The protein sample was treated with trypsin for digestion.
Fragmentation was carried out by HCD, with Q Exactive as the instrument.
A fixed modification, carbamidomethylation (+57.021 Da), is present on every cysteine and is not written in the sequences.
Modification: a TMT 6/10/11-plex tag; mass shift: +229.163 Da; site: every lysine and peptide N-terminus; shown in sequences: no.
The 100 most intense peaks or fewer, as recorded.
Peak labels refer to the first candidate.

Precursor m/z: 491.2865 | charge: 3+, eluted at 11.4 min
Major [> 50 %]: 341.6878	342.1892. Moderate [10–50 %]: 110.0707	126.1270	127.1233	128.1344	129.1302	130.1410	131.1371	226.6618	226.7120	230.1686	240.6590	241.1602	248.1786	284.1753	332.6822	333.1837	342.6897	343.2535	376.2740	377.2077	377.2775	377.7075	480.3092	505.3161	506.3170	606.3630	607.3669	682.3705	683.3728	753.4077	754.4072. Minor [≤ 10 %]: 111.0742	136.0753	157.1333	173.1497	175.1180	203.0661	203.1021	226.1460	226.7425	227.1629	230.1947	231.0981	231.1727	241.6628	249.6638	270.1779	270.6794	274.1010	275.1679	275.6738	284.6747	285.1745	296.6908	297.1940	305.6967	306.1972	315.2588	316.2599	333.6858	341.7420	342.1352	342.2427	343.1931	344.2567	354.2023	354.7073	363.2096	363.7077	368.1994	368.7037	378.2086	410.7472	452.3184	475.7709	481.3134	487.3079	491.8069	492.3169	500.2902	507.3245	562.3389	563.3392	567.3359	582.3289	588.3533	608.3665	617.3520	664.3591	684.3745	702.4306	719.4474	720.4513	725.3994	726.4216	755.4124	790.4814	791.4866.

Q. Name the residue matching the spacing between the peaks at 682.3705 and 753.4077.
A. Between the peaks lies a gap of 71.0372, matching alanine (A), for which the residue mass is 71.0371.

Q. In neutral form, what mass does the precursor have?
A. Subtract 1.00728 from the m/z and multiply the result by 3: 1470.838 Da.

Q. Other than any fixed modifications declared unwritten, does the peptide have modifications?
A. None to report.

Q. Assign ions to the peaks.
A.
- y1, 376.2740
- y2, 505.3161
- y3, 606.3630
- y4, 719.4474
- y5, 790.4814
- b1, 343.2535
- b2, 480.3092
- b2 2+, 240.6590
- b3, 567.3359
- b3 2+, 284.1753
- b4, 682.3705
- b4 2+, 341.6878
- b5, 753.4077
- b5 2+, 377.2077
- y2-H2O, 487.3079
- y3-H2O, 588.3533
- y4-NH3, 702.4306
- b3-H2O 2+, 275.1679
- b4-H2O, 664.3591
- b4-H2O 2+, 332.6822
- b5-H2O 2+, 368.1994
- a1, 315.2588
- a2, 452.3184
- int. SD, 203.0661
- int. TE-CO, 203.1021
- int. TE, 231.0981
- int. SDA, 274.1010
- immonium H, 110.0707
- whole tag, 230.1686
- reporter, 126.1270
- reporter, 127.1233
- reporter, 128.1344
- reporter, 129.1302
- reporter, 130.1410
- reporter, 131.1371
- immonium H M+1, 111.0742
- whole tag M+1, 231.1727
- b2 2+ M+1, 241.1602
- b2 2+ M+2, 241.6628
- b3 2+ M+1, 284.6747
- b3 2+ M+2, 285.1745
- a1 M+1, 316.2599
- b4-H2O 2+ M+1, 333.1837
- b4-H2O 2+ M+2, 333.6858
- b1 M+1, 344.2567
- y1 M+1, 377.2775
- y2 M+1, 506.3170
- y2 M+2, 507.3245
- y3 M+1, 607.3669
- y3 M+2, 608.3665
- y4 M+1, 720.4513
- b5 M+1, 754.4072
- b5 M+2, 755.4124

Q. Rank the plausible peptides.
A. IHSDALTEK [firm]

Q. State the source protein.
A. MICOS complex subunit MIC60, mitochondrial (MIC60, Q9ASV5), residues 110 to 118; it is shared, with other genes numbering 2.

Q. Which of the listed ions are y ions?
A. y1, y2, y3, y4 and y5.